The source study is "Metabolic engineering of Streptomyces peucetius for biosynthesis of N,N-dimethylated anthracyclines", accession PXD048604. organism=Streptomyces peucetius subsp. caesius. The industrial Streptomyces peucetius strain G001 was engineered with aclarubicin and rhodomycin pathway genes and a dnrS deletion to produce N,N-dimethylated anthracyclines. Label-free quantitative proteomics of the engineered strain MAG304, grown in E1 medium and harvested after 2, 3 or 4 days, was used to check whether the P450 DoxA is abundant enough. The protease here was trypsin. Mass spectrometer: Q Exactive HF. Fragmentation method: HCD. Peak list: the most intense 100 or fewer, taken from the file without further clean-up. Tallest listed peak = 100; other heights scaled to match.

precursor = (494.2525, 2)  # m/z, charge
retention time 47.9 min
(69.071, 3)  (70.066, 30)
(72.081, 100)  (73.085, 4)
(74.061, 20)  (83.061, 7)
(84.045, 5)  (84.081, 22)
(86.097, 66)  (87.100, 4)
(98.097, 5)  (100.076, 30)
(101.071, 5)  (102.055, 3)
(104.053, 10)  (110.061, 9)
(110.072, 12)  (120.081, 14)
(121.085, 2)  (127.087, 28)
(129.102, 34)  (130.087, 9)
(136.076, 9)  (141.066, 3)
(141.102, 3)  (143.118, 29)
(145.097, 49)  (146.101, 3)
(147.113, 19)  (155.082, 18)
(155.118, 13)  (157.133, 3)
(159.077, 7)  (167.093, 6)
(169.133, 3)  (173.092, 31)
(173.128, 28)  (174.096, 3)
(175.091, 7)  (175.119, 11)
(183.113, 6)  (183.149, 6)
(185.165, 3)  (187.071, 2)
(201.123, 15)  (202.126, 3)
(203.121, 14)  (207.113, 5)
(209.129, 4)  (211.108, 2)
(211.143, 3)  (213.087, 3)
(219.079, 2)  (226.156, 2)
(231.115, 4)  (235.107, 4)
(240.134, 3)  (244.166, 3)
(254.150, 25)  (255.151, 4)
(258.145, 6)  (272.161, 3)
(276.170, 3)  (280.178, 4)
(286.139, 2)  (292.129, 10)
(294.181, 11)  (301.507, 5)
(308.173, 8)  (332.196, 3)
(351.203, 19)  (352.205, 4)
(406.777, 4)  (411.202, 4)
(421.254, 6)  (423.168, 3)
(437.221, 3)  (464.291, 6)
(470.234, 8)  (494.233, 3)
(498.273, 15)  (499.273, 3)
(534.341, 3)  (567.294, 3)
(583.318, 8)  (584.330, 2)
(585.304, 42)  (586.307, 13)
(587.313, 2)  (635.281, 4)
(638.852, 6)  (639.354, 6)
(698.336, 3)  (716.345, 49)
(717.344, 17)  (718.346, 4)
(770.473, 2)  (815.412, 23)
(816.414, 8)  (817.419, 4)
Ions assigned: 147.113 is y1 +K; 294.181 is y2 +F; 351.203 is y3 +G; 498.273 is y4 +F; 585.304 is y5 +S; 716.345 is y6 +M; 815.412 is y7 +V; 173.092 is b2 +AT; 272.161 is b3 +V; 129.102 is y1-H2O; 130.087 is y1-NH3; 276.170 is y2-H2O; 567.294 is y5-H2O; 698.336 is y6-H2O; 155.082 is b2-H2O; 254.150 is b3-H2O; 145.097 is a2; 244.166 is a3; 173.128 is internal TV-CO; 183.113 is internal TV-H2O; 201.123 is internal TV; 203.121 is internal VM-CO; 207.113 is internal SF-CO; 219.079 is internal MS; 231.115 is internal VM; 235.107 is internal SF; 292.129 is internal SFG; 423.168 is internal MSFG; 72.081 is V immonium; 74.061 is T immonium; 84.081 is K-NH3 immonium; 104.053 is M immonium; 120.081 is F immonium; 73.085 is V immonium iso1; 121.085 is F immonium iso1; 146.101 is a2 iso1; 174.096 is b2 iso1; 202.126 is internal TV iso1; 255.151 is b3-H2O iso1; 352.205 is y3 iso1; 499.273 is y4 iso1; 586.307 is y5 iso1; 587.313 is y5 iso2; 717.344 is y6 iso1; 718.346 is y6 iso2; 816.414 is y7 iso1; 817.419 is y7 iso2
Peptide: ATVMSFGFK - 99%
PTMs: none; Monoisotopic mass: 986.4895 Da; Precursor error: +0.9 ppm; Backbone bonds with an ion: 7 of 8; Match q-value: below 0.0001; Protein match: RNase adapter RapZ (rapZ, A0ABY6I3E9)